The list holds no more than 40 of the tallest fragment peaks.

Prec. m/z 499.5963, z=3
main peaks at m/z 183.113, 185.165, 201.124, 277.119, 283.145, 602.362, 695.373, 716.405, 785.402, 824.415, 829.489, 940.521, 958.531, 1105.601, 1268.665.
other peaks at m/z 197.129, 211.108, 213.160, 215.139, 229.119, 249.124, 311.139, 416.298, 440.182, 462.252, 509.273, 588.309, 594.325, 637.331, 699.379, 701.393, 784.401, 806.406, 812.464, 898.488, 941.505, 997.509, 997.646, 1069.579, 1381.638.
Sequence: EVYFELNGELRK, probability 99%
Modifications: none | Molecular formula: C68H105N17O21 | Monoisotopic mass: 1495.7671 Da | Precursor mass error: -0.0 ppm | Share of listed intensity explained: 67% | Cleavages seen: 7 of 11 | Protein: Pyruvate carboxylase 2 (PYC2, P32327) | Organism: Saccharomyces cerevisiae
Ion assignments: a2 at 201.124, b2-H2O at 211.108, b2 at 229.119, internal FE-CO at 249.124, internal FE at 277.119, internal YF-CO at 283.145, internal YF at 311.139, y3 at 416.298, internal YFE at 440.182, y5 at 602.362, y6-NH3 at 699.379, y6 at 716.405, y7-NH3 at 812.464, y7 at 829.489, y8-H2O at 940.521, y8-NH3 at 941.505, y8 at 958.531, y9 at 1105.601, y10 at 1268.665

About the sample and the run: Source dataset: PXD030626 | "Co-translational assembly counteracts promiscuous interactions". Material from Saccharomyces cerevisiae was analysed. Enzyme used for proteolysis: trypsin. The data come from Orbitrap Fusion Lumos. Processing: isotope clusters collapsed and converted to charge 1; other peaks left as measured.